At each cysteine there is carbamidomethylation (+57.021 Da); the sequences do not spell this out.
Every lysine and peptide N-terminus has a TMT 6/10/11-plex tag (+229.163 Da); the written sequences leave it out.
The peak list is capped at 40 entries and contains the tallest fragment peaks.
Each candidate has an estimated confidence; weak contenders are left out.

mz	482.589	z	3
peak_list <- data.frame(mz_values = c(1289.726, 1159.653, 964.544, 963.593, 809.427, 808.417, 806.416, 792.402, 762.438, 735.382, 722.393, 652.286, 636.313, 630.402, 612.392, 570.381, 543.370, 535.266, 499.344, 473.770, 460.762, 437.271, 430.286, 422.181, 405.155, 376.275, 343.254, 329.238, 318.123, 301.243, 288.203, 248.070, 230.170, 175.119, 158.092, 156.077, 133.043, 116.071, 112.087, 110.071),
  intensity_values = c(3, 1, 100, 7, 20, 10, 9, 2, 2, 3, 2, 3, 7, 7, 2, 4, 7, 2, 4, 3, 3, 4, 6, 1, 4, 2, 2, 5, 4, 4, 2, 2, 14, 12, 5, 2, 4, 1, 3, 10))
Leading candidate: LVGAHSPCYGR, secure, 99%
Theoretical neutral mass: 1444.7448 Da | Matched intensity: 21% | Cleavages seen: 5 of 10 | Protein: Scavenger receptor cysteine-rich type 1 protein M160 (CD163L1, Q9NR16) | Organism: Homo sapiens | Order not fixed by the main ion series: V2-G3, H5-S6, P7-G10
Peak labels: y1 (175.12); y5 (652.29); b1 (343.25); b3 (499.34); b4 (570.38); y1-NH3 (158.09); imm H (110.07); imm R-NH3 (112.09); imm C(cam) (133.04); intact tag (230.17)

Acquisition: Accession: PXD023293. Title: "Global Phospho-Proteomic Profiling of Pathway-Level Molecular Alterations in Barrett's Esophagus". Taxon: Homo sapiens. The peptides come from proteins digested with trypsin. The instrument was Q Exactive HF-X. These are deconvoluted peaks, so an ion of higher charge, the precursor included, can appear at its 1+ m/z.